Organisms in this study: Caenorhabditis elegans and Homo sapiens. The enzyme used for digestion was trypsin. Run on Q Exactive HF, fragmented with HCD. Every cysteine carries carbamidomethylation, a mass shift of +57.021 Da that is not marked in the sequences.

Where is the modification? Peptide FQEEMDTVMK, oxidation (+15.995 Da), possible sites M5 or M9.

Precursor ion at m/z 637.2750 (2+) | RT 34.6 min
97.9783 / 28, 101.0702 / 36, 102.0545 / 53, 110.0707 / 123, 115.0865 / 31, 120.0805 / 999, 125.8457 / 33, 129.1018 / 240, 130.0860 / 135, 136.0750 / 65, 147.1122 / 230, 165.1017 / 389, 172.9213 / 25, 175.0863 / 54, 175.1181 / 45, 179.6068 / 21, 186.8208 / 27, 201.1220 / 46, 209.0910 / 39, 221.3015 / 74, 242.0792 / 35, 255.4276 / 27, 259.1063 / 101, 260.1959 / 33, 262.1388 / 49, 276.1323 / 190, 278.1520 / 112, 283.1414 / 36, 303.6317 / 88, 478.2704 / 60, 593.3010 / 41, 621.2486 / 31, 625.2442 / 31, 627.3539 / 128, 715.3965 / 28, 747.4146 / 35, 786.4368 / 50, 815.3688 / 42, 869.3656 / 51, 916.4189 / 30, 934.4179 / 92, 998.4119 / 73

Compatible with y_2 at 278.1520, y_4 at 478.2704 and y_5 at 593.3010: M5. Not compatible: M9. The modification is on M5: FQEEM[Oxidation]DTVMK.

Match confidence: 99%
Annotation: immonium Q at 101.07, immonium E at 102.05, immonium F at 120.08, y_1-H2O at 129.10, y_1-NH3 at 130.09, y_1 at 147.11, internal TV at 201.12, b_2-NH3 at 259.11, b_2 at 276.13, y_2 at 278.15, y_4 at 478.27, y_5 at 593.30, y_7 at 869.37, y_8-CH4SO at 934.42, y_8 at 998.41